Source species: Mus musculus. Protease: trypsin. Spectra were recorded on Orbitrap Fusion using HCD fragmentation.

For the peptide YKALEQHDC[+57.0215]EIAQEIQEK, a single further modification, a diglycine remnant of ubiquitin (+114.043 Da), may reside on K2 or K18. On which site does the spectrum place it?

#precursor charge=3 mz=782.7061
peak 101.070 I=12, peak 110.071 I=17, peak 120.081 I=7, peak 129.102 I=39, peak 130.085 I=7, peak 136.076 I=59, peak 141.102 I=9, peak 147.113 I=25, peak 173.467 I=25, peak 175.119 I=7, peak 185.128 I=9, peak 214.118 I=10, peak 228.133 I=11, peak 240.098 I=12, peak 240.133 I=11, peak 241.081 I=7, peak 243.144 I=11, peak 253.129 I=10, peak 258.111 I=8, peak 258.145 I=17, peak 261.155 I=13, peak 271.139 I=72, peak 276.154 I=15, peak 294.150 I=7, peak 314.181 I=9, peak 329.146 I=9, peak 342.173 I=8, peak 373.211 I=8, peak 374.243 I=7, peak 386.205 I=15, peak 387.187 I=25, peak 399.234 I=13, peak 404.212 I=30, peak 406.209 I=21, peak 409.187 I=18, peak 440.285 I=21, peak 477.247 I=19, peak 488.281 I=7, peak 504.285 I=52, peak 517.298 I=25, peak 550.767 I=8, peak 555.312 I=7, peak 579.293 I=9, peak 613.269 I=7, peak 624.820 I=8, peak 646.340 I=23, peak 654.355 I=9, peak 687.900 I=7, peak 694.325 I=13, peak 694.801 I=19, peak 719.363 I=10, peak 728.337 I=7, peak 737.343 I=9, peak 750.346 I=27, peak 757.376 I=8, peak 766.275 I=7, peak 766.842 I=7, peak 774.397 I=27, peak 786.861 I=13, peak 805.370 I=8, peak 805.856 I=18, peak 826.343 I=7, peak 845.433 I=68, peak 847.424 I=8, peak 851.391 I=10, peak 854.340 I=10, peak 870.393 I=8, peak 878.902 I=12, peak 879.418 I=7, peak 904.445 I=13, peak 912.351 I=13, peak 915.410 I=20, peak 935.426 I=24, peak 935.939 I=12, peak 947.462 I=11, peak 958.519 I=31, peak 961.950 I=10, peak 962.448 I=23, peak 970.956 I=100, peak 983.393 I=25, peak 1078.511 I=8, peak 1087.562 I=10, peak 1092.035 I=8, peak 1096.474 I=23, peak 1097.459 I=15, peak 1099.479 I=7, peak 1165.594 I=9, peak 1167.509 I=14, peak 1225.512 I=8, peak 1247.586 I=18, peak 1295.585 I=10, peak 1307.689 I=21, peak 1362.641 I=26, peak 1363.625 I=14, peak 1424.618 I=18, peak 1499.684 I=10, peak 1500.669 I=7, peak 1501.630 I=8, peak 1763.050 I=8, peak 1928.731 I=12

The peptide is YK[+114.0429]ALEQHDC[+57.0215]EIAQEIQEK; the site is K2. The modification must be on K2, not on K18, to fit y7+ at 845.433, y8+ at 958.519 and y16++ at 970.956.

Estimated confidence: 0.99
Peak identities: 970.96 y16++, 845.43 y7+, 136.08 Imm-Y, 129.10 y1-H2O+, 958.52 y8+, 404.21 y3+, 750.35 y12++, 774.40 y6+, 1362.64 y11+, 517.30 y4+, 147.11 y1+, 387.19 y3-NH3+, 935.43 y15++, 962.45 y16-NH3++, 646.34 y5+, 406.21 b2+, 915.41 b14++, 477.25 b3+, 694.80 b10++, 805.86 y13-NH3++, 1247.59 y10+, 110.07 Imm-H, 258.15 y2-H2O+, 386.21 y3-H2O+, 276.15 y2+, 786.86 b12++, 878.90 y14++, 101.07 Imm-Q, 240.10 internal EQ-H2O, 1499.68 y12+, 719.36 b5+, 961.95 y16-H2O++, 1087.56 y9+, 185.13 internal AL, 329.15 internal AQE, 314.18 internal K[+114.0429]A, 805.37 y13-H2O++, 258.11 internal EQ, 870.39 y14-NH3++, 1092.04 y17++, 757.38 y6-NH3+, 847.42 b6+, 130.09 y1-NH3+